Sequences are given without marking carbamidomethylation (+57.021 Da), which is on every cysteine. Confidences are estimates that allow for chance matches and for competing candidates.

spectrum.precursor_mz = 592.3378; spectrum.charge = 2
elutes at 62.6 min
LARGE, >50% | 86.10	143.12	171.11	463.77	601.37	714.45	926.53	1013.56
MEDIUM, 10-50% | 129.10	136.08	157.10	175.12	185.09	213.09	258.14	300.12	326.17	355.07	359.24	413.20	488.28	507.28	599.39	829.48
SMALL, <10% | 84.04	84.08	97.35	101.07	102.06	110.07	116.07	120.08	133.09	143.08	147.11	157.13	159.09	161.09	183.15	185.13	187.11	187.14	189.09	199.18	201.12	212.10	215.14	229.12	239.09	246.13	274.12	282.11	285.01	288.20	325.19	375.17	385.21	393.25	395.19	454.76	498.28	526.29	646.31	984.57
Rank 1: AVSPDLLEALR
Confidence: very high
Alternatives: none
Mods: none; Molecular formula: C52H90N14O17; Error: +0.2 ppm; Explained intensity: 82%; Bond coverage: 9 of 10; Measured neutral mass: 1182.661 Da; Stretches of unproven order: A1-V2
Labelled peaks:
143.12 → a2
171.11 → b2
926.53 → y8
86.10 → imm(L/I)
601.37 → y5
1013.56 → y9
714.45 → y6
463.77 → y8 2+
829.48 → y7
488.28 → y4
213.09 → PD internal
300.12 → SPD internal
175.12 → y1
185.09 → SP internal
359.24 → y3
258.14 → b3
157.10 → SP-CO internal
326.17 → PDL internal
507.28 → y9 2+
413.20 → SPDL internal
282.11 → SPD-H2O internal
498.28 → y9-H2O 2+
201.12 → DL-CO internal
288.20 → y2
187.11 → VS internal
84.04 → imm(E-H2O)
185.13 → AL internal
102.06 → imm(E)
454.76 → y8-H2O 2+
229.12 → DL internal
157.13 → AL-CO internal

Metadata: Organism of origin: Moorella thermoacetica ATCC 39073. Conditions of this sample: strain: ATCC 39073; material: spores; treatment: sporulation at 55 °C; medium: meat liver agar; extract: total spore protein extract. The protease here was trypsin. Spectra from Exactive Plus, fragmentation method HCD.